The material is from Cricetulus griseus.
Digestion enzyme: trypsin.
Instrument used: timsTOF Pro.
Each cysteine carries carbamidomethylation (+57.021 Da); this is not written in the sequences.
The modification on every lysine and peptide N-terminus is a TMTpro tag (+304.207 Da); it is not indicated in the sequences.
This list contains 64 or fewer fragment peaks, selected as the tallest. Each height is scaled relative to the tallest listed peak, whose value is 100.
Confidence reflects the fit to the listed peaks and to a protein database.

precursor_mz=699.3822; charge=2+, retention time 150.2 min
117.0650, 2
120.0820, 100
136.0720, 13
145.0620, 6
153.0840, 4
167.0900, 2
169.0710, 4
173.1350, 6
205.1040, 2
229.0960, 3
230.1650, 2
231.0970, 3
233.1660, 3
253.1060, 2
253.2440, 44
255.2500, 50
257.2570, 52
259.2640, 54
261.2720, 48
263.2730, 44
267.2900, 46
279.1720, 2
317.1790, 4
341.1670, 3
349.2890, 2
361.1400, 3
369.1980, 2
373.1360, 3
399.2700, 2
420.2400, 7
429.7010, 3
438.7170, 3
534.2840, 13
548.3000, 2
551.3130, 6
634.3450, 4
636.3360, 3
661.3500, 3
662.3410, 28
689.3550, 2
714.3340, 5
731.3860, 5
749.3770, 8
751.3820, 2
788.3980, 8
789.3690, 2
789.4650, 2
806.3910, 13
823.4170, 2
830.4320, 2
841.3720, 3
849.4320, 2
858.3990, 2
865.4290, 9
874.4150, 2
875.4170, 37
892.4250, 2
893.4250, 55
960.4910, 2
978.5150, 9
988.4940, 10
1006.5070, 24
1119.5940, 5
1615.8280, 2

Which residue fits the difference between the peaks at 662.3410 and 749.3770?
Gap of 87.0360 observed, consistent with residue mass 87.0320 for serine (S).

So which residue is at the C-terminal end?
Leucine or isoleucine (L/I).

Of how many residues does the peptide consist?
10 residues.

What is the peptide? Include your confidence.
DNQSGSLLFI
Match confidence: secure

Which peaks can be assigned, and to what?
120.0820 -> imm(F) | 893.4250 -> b6 | 875.4170 -> b6-18 | 662.3410 -> b3 | 1006.5070 -> b7 | 806.3910 -> b5 | 534.2840 -> b2 | 988.4940 -> b7-18 | 978.5150 -> y9 | 865.4290 -> a6 | 749.3770 -> b4 | 420.2400 -> b1 | 145.0620 -> int(SG) | 1119.5940 -> b8 | 634.3450 -> a3 | 279.1720 -> y2 | 117.0650 -> int(SG-28) | 789.3690 -> b5-17

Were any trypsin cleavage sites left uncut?
No missed sites.